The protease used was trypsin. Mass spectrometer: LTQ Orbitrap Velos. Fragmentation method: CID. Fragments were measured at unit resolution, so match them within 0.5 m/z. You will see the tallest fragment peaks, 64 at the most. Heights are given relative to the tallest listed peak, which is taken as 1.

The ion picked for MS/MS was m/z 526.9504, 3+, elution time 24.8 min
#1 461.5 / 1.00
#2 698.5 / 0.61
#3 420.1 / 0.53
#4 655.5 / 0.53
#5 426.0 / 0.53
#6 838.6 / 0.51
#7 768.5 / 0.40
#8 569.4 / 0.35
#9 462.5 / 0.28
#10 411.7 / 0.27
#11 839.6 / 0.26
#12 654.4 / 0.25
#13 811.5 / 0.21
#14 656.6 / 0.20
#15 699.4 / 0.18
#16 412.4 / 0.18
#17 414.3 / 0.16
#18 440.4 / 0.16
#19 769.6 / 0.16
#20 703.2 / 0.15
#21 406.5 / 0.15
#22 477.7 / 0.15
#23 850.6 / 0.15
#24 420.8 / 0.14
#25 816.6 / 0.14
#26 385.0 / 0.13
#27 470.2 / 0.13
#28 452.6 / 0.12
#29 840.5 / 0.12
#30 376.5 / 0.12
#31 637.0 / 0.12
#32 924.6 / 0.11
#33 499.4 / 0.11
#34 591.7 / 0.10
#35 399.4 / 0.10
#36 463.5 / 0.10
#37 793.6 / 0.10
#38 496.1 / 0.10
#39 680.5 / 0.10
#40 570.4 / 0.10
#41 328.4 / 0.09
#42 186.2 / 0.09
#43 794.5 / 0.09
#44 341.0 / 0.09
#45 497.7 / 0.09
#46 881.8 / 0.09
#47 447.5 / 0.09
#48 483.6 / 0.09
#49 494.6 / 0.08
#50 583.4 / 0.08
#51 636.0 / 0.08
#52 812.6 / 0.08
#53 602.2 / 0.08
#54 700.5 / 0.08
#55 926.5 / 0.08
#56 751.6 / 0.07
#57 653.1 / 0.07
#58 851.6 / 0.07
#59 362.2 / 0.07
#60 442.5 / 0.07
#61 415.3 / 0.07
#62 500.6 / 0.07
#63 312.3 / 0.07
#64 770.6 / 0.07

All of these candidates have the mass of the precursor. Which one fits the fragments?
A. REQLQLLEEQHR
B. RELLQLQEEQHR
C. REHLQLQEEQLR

Option A.

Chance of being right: 0.99
Interpreted peaks:
y5 698.5
b5 655.5
b6 768.5
y4 569.4
y6 811.5
b5 isotope 656.6
y5 isotope 699.4
b3 414.3
y3 440.4
b6 isotope 769.6
b11++ or y11-H2O++ 703.2
y6++ 406.5
b6++ 385.0
y7 924.6
a4 499.4
b5++ 328.4
b7 881.8
y9++ 583.4
y6 isotope 812.6
b6-NH3 751.6
y2 312.3